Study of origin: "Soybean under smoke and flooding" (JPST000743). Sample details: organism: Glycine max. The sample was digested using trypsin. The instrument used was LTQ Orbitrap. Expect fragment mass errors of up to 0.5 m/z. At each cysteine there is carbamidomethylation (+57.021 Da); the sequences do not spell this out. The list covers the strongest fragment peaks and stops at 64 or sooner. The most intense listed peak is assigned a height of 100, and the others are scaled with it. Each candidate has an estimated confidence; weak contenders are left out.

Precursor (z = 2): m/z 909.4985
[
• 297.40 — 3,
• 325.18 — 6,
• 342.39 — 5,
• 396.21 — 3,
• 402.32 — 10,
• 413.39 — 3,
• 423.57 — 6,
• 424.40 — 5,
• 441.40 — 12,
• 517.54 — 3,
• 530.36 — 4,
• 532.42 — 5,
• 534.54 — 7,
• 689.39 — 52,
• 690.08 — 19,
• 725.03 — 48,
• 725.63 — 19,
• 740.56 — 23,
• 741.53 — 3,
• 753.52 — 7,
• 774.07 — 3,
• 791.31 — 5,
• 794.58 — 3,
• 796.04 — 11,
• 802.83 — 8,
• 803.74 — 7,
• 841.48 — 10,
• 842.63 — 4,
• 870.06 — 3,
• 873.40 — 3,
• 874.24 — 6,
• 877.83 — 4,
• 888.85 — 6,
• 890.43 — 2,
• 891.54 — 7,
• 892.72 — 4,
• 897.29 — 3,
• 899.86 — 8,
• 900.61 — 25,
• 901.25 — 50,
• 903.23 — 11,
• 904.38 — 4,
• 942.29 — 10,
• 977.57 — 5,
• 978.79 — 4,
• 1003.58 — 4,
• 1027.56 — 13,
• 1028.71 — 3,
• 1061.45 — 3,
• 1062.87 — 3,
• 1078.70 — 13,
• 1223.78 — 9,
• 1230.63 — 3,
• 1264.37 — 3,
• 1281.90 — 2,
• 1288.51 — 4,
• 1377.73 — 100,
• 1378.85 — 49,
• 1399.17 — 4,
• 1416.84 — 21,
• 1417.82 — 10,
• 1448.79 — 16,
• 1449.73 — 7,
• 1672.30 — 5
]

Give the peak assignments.
y4 402.32
y5 +Q 530.36
y7 +PI 740.56
y8 +T 841.48
y9 +W 1027.56
y11 +PV 1223.78
y13 +PG 1377.73
y13 2+ 689.39
y14 +A 1448.79
y14 2+ 725.03
b5 441.40
b10 977.57
b11 +T 1078.70
b14 +PIQ 1416.84
a4 342.39
a5 413.39
p-H2O 2+ 900.61
y7 isotope 741.53
y8 isotope 842.63
y9 isotope 1028.71
y13 isotope 1378.85
b14 isotope 1417.82
y14 isotope 1449.73

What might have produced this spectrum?
#1 VNGVAPGPVWTPIQPASK	very strong